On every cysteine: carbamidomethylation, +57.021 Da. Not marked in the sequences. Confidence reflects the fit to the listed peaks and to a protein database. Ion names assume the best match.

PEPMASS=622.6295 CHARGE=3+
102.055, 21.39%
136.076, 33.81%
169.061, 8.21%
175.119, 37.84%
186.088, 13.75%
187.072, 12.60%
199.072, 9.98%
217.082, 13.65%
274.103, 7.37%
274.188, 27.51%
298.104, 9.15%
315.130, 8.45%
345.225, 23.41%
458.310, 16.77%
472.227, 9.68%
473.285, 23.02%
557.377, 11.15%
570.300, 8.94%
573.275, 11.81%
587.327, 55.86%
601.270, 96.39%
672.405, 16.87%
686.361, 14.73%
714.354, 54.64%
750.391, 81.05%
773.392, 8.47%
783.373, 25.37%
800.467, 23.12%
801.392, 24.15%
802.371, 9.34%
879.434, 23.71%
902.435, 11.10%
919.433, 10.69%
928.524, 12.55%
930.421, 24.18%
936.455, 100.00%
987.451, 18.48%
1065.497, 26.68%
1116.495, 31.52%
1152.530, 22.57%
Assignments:
m/z 936.455: y8
m/z 601.270: b6
m/z 750.391: y6
m/z 587.327: y5
m/z 714.354: b7
m/z 175.119: y1
m/z 136.076: imm Y
m/z 1116.495: b11
m/z 274.188: y2
m/z 1065.497: y9
m/z 930.421: b9
m/z 801.392: b8
m/z 879.434: y7
m/z 345.225: y3
m/z 473.285: y4
m/z 1152.530: y10
m/z 102.055: imm E
m/z 987.451: b10
m/z 686.361: a7
m/z 217.082: internal SE
m/z 187.072: internal GE
m/z 573.275: a6
m/z 902.435: a9
m/z 919.433: y8-17
m/z 199.072: internal SE-18
m/z 472.227: b5
m/z 570.300: y5-17
m/z 773.392: a8
m/z 169.061: internal GE-18
m/z 274.103: internal SEG
Peptide call: SRGNGELSEGEYNQAVR (prob. 99%)
Monoisotopic mass: 1864.8664 Da; Precursor mass error: +0.2 ppm; Matched intensity: 85%; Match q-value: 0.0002; From protein: Ubiquinol--cytochrome c reductase, cytochrome c1 (VC_0575, Q9KUE6); Protein positions: 182-198; Observed mass: 1864.867 Da; Order not shown by the fragments: S1-G5
Probable second peptide in the scan: ANEQQDVAIVR (2+), giving b2 186.088, b3 315.130, y4 458.310, y5 557.377, y6 672.405, y7 800.467, y8 928.524

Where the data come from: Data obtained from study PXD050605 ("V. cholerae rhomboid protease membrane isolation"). Sample origin: Vibrio cholerae O1 biovar El Tor str. N16961. The sample was digested using trypsin. Instrument | Orbitrap Fusion Lumos.